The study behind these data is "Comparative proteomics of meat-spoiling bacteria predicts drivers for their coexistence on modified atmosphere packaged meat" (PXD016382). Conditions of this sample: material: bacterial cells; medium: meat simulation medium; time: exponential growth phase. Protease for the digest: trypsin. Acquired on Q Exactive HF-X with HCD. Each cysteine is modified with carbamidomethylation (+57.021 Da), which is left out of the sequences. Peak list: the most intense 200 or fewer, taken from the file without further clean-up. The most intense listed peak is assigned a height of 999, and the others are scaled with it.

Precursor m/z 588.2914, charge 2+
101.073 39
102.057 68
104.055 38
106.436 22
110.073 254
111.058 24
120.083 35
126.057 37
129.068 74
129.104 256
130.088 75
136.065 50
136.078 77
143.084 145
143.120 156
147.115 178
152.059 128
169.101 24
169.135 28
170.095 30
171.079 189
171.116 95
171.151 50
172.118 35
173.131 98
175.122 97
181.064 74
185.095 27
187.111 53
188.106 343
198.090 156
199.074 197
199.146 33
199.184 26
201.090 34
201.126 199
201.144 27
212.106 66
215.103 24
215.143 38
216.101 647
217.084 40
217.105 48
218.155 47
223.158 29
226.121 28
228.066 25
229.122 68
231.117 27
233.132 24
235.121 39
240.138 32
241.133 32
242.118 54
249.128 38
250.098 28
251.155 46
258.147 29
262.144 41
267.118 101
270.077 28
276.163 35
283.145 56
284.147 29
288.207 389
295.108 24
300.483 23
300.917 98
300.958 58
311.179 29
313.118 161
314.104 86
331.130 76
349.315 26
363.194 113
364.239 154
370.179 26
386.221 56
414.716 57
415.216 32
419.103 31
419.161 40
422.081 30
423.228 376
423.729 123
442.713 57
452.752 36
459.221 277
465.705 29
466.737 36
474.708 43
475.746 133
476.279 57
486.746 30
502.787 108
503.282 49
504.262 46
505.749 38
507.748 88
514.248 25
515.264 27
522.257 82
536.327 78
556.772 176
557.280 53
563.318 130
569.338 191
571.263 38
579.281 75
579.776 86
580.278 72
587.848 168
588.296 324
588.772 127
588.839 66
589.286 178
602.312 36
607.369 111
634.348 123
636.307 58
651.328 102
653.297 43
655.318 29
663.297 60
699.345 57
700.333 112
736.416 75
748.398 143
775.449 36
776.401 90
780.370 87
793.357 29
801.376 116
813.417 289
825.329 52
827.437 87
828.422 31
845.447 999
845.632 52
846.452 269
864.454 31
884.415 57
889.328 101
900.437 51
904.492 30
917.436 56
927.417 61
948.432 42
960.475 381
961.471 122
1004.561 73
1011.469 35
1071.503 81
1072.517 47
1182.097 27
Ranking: {"NTDPNASLTDK": 0.99}
Formula: C47H78N14O21
Matched intensity: 40%
Cleavages seen: 9 of 10
Protein: MBL fold metallo-hydrolase (CKN69_08105, A0A5F0MUK7)
Location: 14-24
Precursor neutral mass: 1174.568 Da
Order not fixed by the main ion series: N1-T2
Fragment ions:
y1-H2O	129.10
y1-NH3	130.09
y1	147.12
a2	188.11
b2-H2O	198.09
b2-NH3	199.07
b2	216.10
b2 13C	217.11
y2	262.14
int PNA	283.15
b3-H2O	313.12
b3-NH3	314.10
b3	331.13
y3	363.19
int PNAS	370.18
y8-NH3++	414.72
y8-NH3++ 13C	415.22
y8++	423.23
y8++ 13C	423.73
y4	476.28
y10-H2O++	522.26
y5	563.32
precursor-H2O++	579.28
precursor-NH3++	579.78
precursor-NH3++ 13C	580.28
y6	634.35
y7	748.40
y8-H2O	827.44
y8-NH3	828.42
y8	845.45
y8 13C	846.45
y9	960.48
y9 13C	961.47